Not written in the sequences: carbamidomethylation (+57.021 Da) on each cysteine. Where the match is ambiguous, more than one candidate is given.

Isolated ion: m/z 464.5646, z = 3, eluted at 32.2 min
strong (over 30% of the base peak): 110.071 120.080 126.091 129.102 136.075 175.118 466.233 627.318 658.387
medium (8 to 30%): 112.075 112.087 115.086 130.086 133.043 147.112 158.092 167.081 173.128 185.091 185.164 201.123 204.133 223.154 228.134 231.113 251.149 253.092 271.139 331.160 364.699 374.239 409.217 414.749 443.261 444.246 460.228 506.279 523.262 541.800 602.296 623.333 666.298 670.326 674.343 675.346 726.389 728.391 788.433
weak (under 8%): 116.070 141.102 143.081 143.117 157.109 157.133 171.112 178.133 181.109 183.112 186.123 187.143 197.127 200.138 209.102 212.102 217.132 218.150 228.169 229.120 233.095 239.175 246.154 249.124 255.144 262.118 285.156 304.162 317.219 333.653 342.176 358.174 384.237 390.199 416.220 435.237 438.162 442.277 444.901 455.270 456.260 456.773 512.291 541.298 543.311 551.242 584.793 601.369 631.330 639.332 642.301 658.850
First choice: RNLAGDVCAIM[Oxidation]R - 90%
Elemental formula: C55H98N20O18S2 | Monoisotopic mass: 1390.6809 Da | Explained intensity: 13% | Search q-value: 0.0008 | Species: Homo sapiens | Observed mass: 1390.672 Da
Peaks accounted for:
175.118	y1+
435.237	y3+
506.279	y4+
666.298	y5+
333.653	y5++
384.237	b3+
455.270	b4+
512.291	b5+
627.318	b6+
726.389	b7+
157.109	y1-H2O+
158.092	y1-NH3+
442.277	y4-CH4SO+
112.087	imm R-NH3
133.043	imm C(cam)

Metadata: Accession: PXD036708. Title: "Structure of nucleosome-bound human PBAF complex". Biological source: Homo sapiens. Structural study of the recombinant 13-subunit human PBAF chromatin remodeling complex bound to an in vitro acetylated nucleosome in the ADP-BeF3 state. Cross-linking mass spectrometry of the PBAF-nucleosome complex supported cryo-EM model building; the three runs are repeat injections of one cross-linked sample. Proteolysis was carried out with trypsin. MS/MS on Q Exactive, fragmentation by HCD.